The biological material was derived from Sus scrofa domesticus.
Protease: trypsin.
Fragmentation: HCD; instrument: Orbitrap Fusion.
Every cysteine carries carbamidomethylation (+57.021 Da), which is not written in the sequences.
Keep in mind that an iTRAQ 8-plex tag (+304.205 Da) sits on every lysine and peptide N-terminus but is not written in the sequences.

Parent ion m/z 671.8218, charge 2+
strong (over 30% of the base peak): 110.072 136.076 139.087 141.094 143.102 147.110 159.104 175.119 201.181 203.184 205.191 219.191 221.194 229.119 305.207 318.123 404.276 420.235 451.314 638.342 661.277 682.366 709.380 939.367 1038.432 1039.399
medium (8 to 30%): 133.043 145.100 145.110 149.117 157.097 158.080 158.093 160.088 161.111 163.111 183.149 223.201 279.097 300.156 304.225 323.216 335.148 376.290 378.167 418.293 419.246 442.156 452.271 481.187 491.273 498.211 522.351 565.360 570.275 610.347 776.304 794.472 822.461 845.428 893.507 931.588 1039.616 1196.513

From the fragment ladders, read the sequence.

Precursor at m/z 671.8218 and 2+, hence neutral mass 1341.629 Da.

In the y series, reading runs from the C-terminus and begins at water plus a proton (19.018):
y1 175.119: +156.101 = R
y2 335.148: +160.029 = C(+57.02)
y3 498.211: +163.063 = Y
y4 661.277: +163.066 = Y
y5 776.304: +115.027 = D
y6 939.367: +163.063 = Y
From the last y ion up to MH+: 403.27 = V with the terminal +304.21

b ladder (N-terminus first), start = proton (1.007):
b1 404.276: +403.269 = V with the terminal +304.21
b3 682.366: +278.090 = a gap consistent with D + Y, or F + M, or M + M(+15.99)
b4 845.428: +163.062 = Y
The last b ion falls 479.20 short of MH+ minus water, which corresponds to an open gap

The peptide that matches is VYDYYCR, with a calculated mass of 1341.633 Da.

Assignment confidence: very strong, 99%
Peak identities: y4 = 661.277 | imm Y = 136.076 | b1 = 404.276 | y1 = 175.119 | b3 = 682.366 | y6 = 939.367 | y2-NH3 = 318.123 | y5 = 776.304 | y3-NH3 = 481.187 | imm C(cam) = 133.043 | y3 = 498.211 | b4 = 845.428 | a1 = 376.290 | y2 = 335.148 | y1-NH3 = 158.093